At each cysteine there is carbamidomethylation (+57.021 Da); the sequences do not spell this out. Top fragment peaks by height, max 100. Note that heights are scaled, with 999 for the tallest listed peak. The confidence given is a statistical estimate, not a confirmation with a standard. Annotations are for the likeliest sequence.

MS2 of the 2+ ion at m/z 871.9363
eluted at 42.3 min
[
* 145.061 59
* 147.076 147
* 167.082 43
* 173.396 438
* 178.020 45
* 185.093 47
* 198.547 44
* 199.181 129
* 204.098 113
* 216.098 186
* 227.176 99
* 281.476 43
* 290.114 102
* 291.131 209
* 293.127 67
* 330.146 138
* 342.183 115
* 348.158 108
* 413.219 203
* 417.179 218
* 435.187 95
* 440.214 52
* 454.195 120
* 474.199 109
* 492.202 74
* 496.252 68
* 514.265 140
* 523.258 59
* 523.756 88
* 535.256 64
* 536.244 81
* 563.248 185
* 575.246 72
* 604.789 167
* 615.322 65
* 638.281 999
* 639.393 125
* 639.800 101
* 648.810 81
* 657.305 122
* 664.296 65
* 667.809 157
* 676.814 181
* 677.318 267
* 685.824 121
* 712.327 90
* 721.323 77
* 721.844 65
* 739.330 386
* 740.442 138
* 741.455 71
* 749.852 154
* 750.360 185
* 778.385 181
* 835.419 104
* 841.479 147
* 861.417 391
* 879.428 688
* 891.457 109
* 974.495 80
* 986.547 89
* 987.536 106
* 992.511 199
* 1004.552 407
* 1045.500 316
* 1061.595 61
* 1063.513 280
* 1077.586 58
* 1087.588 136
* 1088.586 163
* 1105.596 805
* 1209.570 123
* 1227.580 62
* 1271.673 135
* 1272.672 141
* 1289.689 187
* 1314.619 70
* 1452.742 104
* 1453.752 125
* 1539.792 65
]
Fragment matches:
147.076,y2 +AG
204.098,y3 +G
291.131,y4 +S
454.195,y5 +Y
638.281,y7 +PS
739.330,y8 +T
227.176,b2 +LL
639.393,b6
740.442,b7 +T
841.479,b8 +T
1004.552,b9 +Y
1105.596,b10 +T
1289.689,b12 +PS
1452.742,b13 +Y
1539.792,b14 +S
721.323,y8-H2O
986.547,b9-H2O
1087.588,b10-H2O
1271.673,b12-H2O
199.181,a2
216.098,int(SGA)
330.146,int(PSY-H2O)
342.183,int(PPF)
348.158,int(PSY)
413.219,int(PPFA)
435.187,int(PSYS)
514.265,int(PPFAT)
563.248,int(PSYSGA)
1088.586,b10-H2O M+1
1272.672,b12-H2O M+1
1453.752,b13 M+1
Assignment: LLPPFATTYTPSYSGAG
Confidence in the match: 0.99
Theoretical neutral mass: 1741.8563 Da
Mass error: +1.0 ppm
Explained intensity: 49%
Bonds covered: 10 of 16
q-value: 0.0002
Protein: cytochrome-c oxidase (ctaC2, A0A0D8FR91)
Residues: 273-289
Organism: Ferrimicrobium acidiphilum
Precursor neutral mass: 1741.858 Da
Order not fixed by the main ion series: P3-A6, P11-S12, A16-G17

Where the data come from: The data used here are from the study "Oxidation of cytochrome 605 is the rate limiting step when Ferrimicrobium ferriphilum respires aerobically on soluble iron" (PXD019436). Taxon: Ferrimicrobium acidiphilum DSM 19497. The sample: run type: fraction series; strain: DSM 19497; material: cells; fraction: basic reverse phase fraction 04. Proteolytic enzyme: trypsin. Acquisition: HCD on Orbitrap Fusion.